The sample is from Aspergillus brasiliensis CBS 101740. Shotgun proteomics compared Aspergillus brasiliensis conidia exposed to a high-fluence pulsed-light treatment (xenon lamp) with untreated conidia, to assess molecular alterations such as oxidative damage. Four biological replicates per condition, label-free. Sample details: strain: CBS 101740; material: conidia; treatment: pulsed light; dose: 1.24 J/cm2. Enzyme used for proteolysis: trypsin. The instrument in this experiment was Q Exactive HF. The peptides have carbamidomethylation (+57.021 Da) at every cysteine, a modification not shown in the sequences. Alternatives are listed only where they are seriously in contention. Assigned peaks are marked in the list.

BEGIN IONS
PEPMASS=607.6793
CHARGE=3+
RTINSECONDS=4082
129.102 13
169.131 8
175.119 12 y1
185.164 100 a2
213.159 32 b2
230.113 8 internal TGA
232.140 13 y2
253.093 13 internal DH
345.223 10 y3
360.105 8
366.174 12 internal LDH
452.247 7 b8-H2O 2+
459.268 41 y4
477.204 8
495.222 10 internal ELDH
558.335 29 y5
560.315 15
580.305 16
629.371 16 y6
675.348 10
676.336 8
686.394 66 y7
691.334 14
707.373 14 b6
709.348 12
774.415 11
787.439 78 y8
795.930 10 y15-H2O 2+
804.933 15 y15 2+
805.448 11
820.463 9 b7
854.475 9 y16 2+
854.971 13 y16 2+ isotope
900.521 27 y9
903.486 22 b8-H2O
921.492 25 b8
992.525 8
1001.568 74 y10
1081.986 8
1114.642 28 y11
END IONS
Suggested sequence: IVELDHLTITGAVNLGR, 99%
Elemental formula: C80H137N23O25; Theoretical neutral mass: 1820.0156 Da; Error: +0.3 ppm; Matched intensity: 82%; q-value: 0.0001; Protein's organism: Aspergillus brasiliensis; Observed mass: 1820.016 Da